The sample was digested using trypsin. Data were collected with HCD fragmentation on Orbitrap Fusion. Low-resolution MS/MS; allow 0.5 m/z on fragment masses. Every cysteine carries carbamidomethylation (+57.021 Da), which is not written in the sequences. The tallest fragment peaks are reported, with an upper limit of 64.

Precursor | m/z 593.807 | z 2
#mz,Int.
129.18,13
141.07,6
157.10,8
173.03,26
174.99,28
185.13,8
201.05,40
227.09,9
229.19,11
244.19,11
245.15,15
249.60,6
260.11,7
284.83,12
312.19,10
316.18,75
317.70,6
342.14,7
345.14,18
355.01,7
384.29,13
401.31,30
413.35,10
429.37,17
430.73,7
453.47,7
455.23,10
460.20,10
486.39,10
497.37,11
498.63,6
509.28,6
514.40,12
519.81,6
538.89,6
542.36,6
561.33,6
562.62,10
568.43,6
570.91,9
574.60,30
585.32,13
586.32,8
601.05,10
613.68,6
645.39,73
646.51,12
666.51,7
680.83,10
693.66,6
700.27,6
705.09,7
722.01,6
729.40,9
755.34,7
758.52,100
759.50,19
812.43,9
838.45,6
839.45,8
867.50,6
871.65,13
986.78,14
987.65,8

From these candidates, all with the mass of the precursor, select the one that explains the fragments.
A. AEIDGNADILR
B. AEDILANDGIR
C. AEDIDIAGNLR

B fits best. How many b and y ions match? 7 for A, 13 for B and 7 for C.

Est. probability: 99%
Peaks accounted for:
758.52	y7
316.18	b3
645.39	y6
201.05	b2
401.31	a4
574.60	y5
174.99	y1
173.03	a2
759.50	y7 iso1
345.14	y3
429.37	b4
986.78	y9
871.65	y8
646.51	y6 iso1
460.20	y4
987.65	y9 iso1
157.10	y1-H2O
542.36	b5